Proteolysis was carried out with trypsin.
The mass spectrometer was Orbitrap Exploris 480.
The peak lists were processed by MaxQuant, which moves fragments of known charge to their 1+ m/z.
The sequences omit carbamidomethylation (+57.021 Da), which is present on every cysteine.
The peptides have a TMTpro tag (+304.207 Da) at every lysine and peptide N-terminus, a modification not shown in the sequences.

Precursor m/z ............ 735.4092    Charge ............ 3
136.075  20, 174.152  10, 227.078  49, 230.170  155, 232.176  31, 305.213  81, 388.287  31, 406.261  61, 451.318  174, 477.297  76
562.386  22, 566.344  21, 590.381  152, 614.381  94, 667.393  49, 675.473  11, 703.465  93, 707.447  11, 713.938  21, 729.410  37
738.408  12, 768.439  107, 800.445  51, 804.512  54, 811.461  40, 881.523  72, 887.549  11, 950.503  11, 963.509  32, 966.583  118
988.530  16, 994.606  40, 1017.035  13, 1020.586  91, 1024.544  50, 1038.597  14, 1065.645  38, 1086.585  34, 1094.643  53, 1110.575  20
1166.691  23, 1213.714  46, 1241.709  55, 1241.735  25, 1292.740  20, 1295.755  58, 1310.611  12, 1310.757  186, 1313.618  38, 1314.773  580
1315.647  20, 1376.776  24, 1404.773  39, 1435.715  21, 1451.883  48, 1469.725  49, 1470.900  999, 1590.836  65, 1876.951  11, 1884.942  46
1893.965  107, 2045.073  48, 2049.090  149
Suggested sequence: KNDQFYADYK
Posterior probability: 99%
Mods: only the fixed ones | Calculated mass: 2203.2095 Da | Bonds covered: 7 of 9 | Measured neutral mass: 2203.206 Da | Order not shown by the fragments: K1-D3
Fragment assignments:
y1 +K: 451.318
y2 +Y: 614.381
y3 +D: 729.410
y4 +A: 800.445
y5 +Y: 963.509
y6 +F: 1110.575
b3 +KND: 966.583
b4 +Q: 1094.643
b5 +F: 1241.709
b6 +Y: 1404.773
b7^2 +A: 738.408
b8 +D: 1590.836
a5: 1213.714
a6: 1376.776
immonium Y: 136.075
whole tag: 305.213